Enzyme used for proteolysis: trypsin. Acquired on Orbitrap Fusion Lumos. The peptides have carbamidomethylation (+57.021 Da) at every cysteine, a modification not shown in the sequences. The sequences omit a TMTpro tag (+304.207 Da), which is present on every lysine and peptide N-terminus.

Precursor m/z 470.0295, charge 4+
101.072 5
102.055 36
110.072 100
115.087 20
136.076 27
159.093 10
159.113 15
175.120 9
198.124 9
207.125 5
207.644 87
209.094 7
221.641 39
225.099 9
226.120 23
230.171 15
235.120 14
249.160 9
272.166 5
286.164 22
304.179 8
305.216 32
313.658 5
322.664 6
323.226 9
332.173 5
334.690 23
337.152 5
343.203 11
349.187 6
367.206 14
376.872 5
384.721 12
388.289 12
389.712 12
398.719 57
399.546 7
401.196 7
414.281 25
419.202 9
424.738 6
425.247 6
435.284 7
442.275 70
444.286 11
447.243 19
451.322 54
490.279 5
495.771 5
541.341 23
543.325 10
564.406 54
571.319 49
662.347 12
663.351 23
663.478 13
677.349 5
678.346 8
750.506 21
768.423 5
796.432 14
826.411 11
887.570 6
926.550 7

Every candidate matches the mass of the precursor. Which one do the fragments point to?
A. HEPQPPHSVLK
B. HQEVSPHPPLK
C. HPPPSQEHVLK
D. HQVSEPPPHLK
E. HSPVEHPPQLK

Choose A, HEPQPPHSVLK. Ion matches (b and y): 16 for A, 4 for B, 5 for C, 4 for D and 4 for E.

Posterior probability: 0.99
Peak annotations: Q immonium = 101.072, E immonium = 102.055, H immonium = 110.072, int PQ-CO = 198.124, int PH-CO = 207.125, b1^2 = 221.641, int HS = 225.099, int PQ = 226.120, int PH = 235.120, b2^2 = 286.164, cleaved tag = 305.216, int PPH = 332.173, b3^2 = 334.690, b4-H2O^2 = 389.712, b4^2 = 398.719, a1 = 414.281, y5-H2O^2 = 435.284, b1 = 442.275, y5^2 = 444.286, b5^2 = 447.243, y1 = 451.322, b6^2 = 495.771, y7^2 = 541.341, a2 = 543.325, y2 = 564.406, b2 = 571.319, y3 = 663.478, y4 = 750.506, b4 = 796.432, y5 = 887.570